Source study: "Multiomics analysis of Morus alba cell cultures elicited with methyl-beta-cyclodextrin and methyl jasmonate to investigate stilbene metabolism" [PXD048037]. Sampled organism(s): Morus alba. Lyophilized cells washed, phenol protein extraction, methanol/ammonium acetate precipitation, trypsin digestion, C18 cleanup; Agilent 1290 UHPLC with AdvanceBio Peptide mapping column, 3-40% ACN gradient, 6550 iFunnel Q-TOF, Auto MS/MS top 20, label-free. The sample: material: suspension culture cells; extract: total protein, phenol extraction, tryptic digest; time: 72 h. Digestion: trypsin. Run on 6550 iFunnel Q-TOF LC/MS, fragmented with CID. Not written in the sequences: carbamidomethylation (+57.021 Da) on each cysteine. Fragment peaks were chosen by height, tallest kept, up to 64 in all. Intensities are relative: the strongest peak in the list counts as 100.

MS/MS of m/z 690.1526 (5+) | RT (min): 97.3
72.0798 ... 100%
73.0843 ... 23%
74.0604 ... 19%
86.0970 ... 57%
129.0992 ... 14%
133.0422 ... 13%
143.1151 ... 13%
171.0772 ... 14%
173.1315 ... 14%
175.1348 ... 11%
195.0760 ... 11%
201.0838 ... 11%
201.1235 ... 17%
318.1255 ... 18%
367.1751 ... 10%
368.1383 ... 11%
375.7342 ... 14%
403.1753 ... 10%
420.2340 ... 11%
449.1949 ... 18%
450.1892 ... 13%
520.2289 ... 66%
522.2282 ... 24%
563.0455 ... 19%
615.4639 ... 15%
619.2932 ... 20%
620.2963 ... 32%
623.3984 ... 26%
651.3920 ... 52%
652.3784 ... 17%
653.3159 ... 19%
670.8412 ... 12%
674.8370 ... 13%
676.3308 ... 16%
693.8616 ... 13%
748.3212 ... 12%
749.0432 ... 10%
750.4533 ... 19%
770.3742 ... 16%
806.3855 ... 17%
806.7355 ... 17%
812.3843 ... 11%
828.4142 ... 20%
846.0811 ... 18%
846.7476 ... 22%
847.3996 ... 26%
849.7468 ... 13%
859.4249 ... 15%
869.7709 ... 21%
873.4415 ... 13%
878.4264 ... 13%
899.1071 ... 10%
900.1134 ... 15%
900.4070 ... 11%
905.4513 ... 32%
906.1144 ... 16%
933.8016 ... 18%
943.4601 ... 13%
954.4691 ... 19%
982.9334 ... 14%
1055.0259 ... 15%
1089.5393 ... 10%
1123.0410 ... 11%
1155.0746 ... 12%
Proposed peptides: {"ALRPGGVVCTQAESIWLHMHIIEDIVANCR picked at isotope +1": 0.55, "ALRPGGVVCTQ[+0.9840]AESIWLHMHIIEDIVANCR": 0.25, "anything else": 0.20}
The 1 Da shift has two readings: isotope or deamidation.
Precursor neutral mass: 3445.727 Da (M+1 peak)
Peak identities under the best match: [(449.1949, "y3"), (520.2289, "y4"), (619.2932, "y5"), (847.3996, "y7"), (1089.5393, "y9"), (846.0811, "y21+++"), (651.3920, "b7"), (750.4533, "b8"), (375.7342, "b8++"), (905.4513, "b24+++"), (318.1255, "y2-NH3"), (623.3984, "a7"), (72.0798, "immonium V"), (74.0604, "immonium T"), (86.0970, "immonium L/I"), (133.0422, "immonium C(cam)"), (73.0843, "immonium V 13C"), (620.2963, "y5 13C")]